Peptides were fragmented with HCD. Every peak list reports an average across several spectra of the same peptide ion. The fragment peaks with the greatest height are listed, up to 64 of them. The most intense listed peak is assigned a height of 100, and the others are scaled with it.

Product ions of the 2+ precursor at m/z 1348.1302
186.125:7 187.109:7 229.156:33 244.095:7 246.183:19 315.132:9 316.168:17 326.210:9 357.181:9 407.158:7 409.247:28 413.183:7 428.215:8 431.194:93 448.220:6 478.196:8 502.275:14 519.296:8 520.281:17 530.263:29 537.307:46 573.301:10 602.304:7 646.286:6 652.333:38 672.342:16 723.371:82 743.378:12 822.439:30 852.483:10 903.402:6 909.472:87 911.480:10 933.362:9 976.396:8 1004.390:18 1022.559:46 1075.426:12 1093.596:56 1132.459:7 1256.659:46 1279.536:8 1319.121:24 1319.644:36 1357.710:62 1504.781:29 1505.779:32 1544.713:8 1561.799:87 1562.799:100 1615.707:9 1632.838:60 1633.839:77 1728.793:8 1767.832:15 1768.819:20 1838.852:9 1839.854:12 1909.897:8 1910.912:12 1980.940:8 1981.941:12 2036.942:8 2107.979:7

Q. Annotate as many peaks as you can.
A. 1562.80 (y14 M+1), 431.19 (internal-PAFD), 909.47 (y8), 1561.80 (y14), 723.37 (y6), 1633.84 (y15 M+1), 1357.71 (y12), 1632.84 (y15), 1093.60 (y10), 537.31 (y4), 1256.66 (y11), 1022.56 (y9), 652.33 (y5), 229.16 (y2-NH3), 1505.78 (y13 M+1), 822.44 (y7), 530.26 (internal-PAFDV), 1504.78 (y13), 409.25 (y3), 246.18 (y2), 316.17 (internal-PAF), 520.28 (y4-NH3), 357.18 (internal-DVAA), 315.13 (internal-ADQ), 478.20 (internal-ADQY), 519.30 (y4-H2O), 187.11 (internal-SV), 244.10 (internal-DQ), 407.16 (internal-DQY), 903.40 (b10)

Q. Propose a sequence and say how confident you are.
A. GCPAFDVAAAC[Carbamidomethyl]AGFTYALSVADQYVK
Estimated probability: 0.99

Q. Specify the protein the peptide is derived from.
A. Beta-ketoacyl-[acyl-carrier-protein] synthase III (fabH, P0A6R0), residues 102 to 127.

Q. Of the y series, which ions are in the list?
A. y2, y3, y4, y5, y6, y7, y8, y9, y10, y11, y12, y13, y14 and y15.

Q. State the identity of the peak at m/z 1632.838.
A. The ion at m/z 1632.838 is y15, corresponding to the last 15 residues (AGFTYALSVADQYVK), charge 1+.

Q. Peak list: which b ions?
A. b10.